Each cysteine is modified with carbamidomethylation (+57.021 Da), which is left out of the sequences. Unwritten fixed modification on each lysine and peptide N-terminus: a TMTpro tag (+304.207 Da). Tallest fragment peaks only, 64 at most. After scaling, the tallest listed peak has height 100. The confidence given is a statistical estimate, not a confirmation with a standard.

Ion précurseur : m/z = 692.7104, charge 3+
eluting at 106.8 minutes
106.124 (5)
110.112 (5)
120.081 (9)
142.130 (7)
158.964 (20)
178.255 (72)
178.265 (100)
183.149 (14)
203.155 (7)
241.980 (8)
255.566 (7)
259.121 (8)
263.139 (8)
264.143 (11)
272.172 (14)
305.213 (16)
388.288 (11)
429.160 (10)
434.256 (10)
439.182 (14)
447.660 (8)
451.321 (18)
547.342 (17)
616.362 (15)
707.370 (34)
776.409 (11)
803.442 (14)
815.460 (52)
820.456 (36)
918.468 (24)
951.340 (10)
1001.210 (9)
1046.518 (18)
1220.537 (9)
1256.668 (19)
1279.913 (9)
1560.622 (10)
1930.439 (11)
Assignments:
120.081,Imm-F
272.172,y2
305.213,cleaved tag
434.256,b1
547.342,b2
707.370,b3
803.442,y7
820.456,b4
918.468,y8
1046.518,y9
1256.668,y11
Assignment: ELCLPLQDAFEALPR - 99%
Elemental formula: C87[13C]7H151N21[15N]2O27S; Calculated monoisotopic mass: 2075.1046 Da; Precursor error: +2.3 ppm; Explained intensity: 31%; Backbone bonds with an ion: 8 of 14; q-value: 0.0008; From protein: Consortin (Cnst, Q8CBC4); Protein positions: 444-458; Neutral mass: 2075.109 Da

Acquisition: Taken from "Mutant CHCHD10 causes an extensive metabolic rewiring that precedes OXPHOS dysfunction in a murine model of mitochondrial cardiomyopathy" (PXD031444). Species sampled: Mus musculus. Sample details: material: heart. Digestion enzyme: trypsin. Acquired on Orbitrap Fusion Lumos with HCD.